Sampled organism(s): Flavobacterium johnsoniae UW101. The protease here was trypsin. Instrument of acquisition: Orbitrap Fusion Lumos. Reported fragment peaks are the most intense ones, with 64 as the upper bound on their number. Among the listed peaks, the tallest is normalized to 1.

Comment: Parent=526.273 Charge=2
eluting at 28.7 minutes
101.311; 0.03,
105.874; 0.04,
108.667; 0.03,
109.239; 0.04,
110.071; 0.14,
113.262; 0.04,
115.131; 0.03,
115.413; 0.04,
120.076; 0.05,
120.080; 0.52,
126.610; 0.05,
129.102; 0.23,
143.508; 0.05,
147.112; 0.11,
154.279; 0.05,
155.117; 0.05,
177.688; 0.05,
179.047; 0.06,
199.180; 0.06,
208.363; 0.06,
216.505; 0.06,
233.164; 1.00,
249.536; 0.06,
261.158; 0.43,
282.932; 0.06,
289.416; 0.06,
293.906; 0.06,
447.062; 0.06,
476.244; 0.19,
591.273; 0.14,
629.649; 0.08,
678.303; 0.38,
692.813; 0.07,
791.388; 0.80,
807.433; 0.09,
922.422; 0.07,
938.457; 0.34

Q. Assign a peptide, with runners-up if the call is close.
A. IFLSDNTNK
How sure: 99%

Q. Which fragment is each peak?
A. 147.112 (y1), 476.244 (y4), 591.273 (y5), 678.303 (y6), 938.457 (y8), 261.158 (b2), 791.388 (b7), 129.102 (y1-H2O), 233.164 (a2), 120.080 (imm F)

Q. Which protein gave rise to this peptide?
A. Hypothetical lipoprotein (Fjoh_4803, A5FAG0), residues 318 to 326.

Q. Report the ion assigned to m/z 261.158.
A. Identity of m/z 261.158: b2 - the first 2 residues (IF), charge 1+.

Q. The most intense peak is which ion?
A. For m/z 233.164, the assignment is a2: the first 2 residues (IF), charge 1+, minus CO.

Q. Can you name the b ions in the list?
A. b2 and b7.